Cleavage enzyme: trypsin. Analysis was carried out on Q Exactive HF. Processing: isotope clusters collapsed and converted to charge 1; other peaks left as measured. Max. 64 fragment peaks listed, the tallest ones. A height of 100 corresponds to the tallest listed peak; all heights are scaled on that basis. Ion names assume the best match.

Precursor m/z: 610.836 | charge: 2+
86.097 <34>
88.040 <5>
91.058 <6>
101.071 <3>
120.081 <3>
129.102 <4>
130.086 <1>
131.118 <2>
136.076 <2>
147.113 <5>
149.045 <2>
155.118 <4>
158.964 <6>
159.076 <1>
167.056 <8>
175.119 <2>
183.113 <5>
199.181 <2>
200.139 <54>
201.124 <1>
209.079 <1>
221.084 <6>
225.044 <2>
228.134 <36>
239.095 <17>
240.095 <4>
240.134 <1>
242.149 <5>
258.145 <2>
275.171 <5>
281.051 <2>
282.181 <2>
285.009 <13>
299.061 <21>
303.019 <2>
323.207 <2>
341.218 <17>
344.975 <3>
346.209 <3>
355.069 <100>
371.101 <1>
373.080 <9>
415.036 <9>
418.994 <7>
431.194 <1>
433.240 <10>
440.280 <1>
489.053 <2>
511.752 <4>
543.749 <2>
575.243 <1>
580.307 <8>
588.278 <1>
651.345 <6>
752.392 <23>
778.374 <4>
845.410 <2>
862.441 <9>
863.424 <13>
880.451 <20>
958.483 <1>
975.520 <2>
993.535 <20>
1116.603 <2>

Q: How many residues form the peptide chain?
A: Number of residues: 11.

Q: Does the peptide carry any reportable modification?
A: The answer is no.

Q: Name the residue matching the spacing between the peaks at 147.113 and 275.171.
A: The difference is 128.058, which corresponds to glutamine (Q), residue mass 128.059.

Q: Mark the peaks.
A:
147.113 y1
275.171 y2
346.209 y3
433.240 y4
580.307 y5
651.345 y6
752.392 y7
880.451 y8
993.535 y9
228.134 b2
341.218 b3
129.102 y1-H2O
130.086 y1-NH3
258.145 y2-NH3
862.441 y8-H2O
863.424 y8-NH3
975.520 y9-H2O
323.207 b3-H2O
200.139 a2
159.076 int SA
242.149 int IQ
86.097 immonium L/I
101.071 immonium Q
120.081 immonium F

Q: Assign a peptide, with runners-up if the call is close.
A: NLIQTAFSAQK (confidence 99%)

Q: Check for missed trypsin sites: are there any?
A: Zero missed sites.